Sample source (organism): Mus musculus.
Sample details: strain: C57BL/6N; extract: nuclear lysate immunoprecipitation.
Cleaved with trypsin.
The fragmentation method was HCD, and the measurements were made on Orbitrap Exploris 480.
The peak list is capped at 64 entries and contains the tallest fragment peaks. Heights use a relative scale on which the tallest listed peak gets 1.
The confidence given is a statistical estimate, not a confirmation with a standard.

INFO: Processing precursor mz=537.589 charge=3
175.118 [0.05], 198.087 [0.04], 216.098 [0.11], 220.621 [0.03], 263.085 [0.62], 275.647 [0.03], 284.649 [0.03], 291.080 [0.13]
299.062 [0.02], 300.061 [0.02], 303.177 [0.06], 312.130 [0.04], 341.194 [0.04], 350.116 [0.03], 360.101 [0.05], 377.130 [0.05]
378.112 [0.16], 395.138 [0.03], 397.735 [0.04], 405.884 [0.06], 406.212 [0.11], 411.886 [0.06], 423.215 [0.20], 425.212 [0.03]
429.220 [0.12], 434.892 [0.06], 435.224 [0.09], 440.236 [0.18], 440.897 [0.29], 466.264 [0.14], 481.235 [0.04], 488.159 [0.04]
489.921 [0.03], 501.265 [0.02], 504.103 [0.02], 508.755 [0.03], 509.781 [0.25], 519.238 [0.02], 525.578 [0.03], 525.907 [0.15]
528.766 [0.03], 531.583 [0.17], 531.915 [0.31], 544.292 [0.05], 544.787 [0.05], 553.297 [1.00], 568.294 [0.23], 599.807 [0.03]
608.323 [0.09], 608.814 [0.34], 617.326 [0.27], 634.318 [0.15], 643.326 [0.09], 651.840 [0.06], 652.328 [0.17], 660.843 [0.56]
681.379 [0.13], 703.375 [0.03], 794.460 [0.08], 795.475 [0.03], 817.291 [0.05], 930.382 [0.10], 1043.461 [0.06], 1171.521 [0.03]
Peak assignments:
- y9++, 553.297
- a2, 263.085
- y11++, 660.843
- y10-NH3++, 608.814
- precursor-NH3+++, 531.915
- y11+++, 440.897
- y10++, 617.326
- y8++, 509.781
- y4, 568.294
- y3, 440.236
- y11-NH3++, 652.328
- precursor-H2O+++, 531.583
- b3, 378.112
- y7++, 466.264
- b2, 291.080
- y5, 681.379
- internal-SQ, 216.098
- b8, 930.382
- y10-H2O++, 608.323
- y6, 794.460
- y2, 303.177
- y11-H2O++, 651.840
- b9, 1043.461
- y10+++, 411.886
- y9-NH3++, 544.787
- b7, 817.291
- y1, 175.118
- b3-H2O, 360.101
- y9-H2O++, 544.292
- internal-SQ-H2O, 198.087
- y6++, 397.735
- b4-H2O, 488.159
- y5++, 341.194
- internal-SSH, 312.130
- y3++, 220.621
- internal-SSHL, 425.212
- a3, 350.116
- b10, 1171.521
- y4++, 284.649
- y12+++, 489.921
- y8-NH3++, 501.265
Call: C[Pyro-carbamidomethyl]FSQSSHLIQHQR - 75%
Observed mass: 1609.745 Da